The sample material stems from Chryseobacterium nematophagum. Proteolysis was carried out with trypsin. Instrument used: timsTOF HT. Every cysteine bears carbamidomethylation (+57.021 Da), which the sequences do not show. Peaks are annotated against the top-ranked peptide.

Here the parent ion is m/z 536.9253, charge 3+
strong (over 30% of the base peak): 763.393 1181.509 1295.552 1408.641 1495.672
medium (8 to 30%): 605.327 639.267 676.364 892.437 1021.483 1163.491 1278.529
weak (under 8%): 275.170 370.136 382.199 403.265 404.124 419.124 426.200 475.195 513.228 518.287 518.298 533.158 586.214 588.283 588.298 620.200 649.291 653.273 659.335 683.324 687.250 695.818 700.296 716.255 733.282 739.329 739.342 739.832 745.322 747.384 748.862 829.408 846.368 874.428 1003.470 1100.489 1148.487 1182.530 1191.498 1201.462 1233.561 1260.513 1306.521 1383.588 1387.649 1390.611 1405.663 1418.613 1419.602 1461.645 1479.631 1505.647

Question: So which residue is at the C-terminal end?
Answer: K (lysine).

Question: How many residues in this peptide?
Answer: It has 14 residues.

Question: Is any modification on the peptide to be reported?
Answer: Yes, it carries deamidation on N11.

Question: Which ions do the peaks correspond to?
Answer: y2 +QK (275.170), y3 +K (403.265), y4 +N(deam) (518.298), y5 +S (605.327), y6 +A (676.364), y7 +S (763.393), y7++ (382.199), y8 +E (892.437), y9 +E (1021.483), y10 +C (1181.509), y11 +N (1295.552), y12 +L (1408.641), y13 +S (1495.672), b5 (588.283), b7 +EE (846.368), y5-NH3 (588.298), y6-NH3 (659.335), y8-H2O (874.428), y9-H2O (1003.470), y10-H2O (1163.491), y11-NH3 (1278.529), y11-H2O++ (639.267), y12-H2O (1390.611), y12-H2O++ (695.818), y13-H2O++ (739.329), y13-NH3++ (739.832), b6-NH3 (700.296), internal-NCE (404.124), internal-CEE (419.124), internal-SLNC (475.195)

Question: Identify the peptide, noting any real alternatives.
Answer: ISLNCEESASN(deam)KQK (strong, 95%)

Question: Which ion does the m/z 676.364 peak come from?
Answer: m/z 676.364 is y6: the last 6 residues (ASNKQK), charge 1+.

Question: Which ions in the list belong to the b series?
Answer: b5 and b7.

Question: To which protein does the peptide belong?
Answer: Uncharacterized protein (D1631_15785, A0A3M7TIB7), residues 84 to 97; it is shared, with other genes numbering 1.

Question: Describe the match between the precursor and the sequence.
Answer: A theoretical m/z of 536.9226 puts the error at +4.9 ppm.